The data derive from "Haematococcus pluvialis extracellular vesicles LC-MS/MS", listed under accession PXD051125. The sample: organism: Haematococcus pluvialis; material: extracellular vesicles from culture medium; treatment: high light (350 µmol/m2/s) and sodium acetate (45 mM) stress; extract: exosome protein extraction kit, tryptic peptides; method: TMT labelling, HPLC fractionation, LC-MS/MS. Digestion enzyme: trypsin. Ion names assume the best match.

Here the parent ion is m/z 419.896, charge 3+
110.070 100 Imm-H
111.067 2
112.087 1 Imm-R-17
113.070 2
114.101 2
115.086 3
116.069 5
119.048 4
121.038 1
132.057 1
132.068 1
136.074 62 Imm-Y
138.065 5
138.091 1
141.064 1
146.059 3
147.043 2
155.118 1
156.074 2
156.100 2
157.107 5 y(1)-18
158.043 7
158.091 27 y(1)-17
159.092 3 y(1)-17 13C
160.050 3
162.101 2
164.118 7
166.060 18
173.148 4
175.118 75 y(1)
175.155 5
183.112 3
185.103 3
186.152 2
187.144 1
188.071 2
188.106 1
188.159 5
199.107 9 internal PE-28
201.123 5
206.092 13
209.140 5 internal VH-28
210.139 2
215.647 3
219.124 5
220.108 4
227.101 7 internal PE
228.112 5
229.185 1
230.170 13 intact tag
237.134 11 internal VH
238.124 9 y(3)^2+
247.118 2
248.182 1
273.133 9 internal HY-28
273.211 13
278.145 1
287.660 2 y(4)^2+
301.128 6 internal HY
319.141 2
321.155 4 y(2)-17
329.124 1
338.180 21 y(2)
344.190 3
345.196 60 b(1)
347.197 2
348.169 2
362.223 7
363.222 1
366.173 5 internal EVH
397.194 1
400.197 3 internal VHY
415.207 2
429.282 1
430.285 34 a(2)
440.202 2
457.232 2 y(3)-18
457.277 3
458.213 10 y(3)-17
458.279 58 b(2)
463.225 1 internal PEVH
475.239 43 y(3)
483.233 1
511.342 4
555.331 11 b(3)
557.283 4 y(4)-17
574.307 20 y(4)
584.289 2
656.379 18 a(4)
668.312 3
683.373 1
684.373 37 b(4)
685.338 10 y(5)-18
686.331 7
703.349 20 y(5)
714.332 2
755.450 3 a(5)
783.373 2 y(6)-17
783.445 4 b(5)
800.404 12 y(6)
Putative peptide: [TMT6plex]-DIPEVHYR
Confidence in the match: 99%
Modifications: a TMT 6/10/11-plex tag on the N-terminus
Matched intensity: 78%
Backbone bonds with an ion: 7 of 7